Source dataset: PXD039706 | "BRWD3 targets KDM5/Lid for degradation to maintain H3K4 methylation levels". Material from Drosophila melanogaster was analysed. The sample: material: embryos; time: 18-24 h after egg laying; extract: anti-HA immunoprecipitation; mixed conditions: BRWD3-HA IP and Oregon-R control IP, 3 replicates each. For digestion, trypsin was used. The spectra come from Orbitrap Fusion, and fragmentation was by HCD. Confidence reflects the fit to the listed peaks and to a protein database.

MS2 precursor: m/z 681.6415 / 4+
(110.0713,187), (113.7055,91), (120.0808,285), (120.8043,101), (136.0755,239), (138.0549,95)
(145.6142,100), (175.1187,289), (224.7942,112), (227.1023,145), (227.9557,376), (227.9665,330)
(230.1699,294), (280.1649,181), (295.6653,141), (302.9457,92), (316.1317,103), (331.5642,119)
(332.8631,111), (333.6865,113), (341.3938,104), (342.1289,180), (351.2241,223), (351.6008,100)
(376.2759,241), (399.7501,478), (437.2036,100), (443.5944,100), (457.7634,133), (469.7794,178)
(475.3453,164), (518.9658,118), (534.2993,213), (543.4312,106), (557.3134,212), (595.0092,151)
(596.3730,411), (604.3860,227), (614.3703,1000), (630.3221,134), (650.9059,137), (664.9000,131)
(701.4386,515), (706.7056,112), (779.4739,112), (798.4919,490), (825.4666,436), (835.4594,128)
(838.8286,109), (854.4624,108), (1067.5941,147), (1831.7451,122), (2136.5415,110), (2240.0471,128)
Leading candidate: (+229.16)-LVGDPNLEFVAM(+15.99)PALLPPEVK(+229.16) (prob. 0.90)
Formula: C121[13C]8H209N25[15N]2O34S | Monoisotopic mass: 2722.5385 Da | Mass error: -0.6 ppm | Intensity explained: 42% | Bonds covered: 8 of 20 | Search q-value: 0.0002 | Organism: Drosophila melanogaster | Observed mass: 2722.537 Da | Order not shown by the fragments: L1-D4, P5-N6, L7-E8, F9-L16
Ions assigned: 376.2759: y1 +K(+229.16), 475.3453: y2 +V, 604.3860: y3 +E, 701.4386: y4 +P, 351.2241: y4++, 798.4919: y5 +P, 399.7501: y5++, 614.3703: b4, 825.4666: b6 +PN, 1067.5941: b8 +LE, 316.1317: internal-AM(+15.99)P, 120.0808: immonium F, 230.1699: whole tag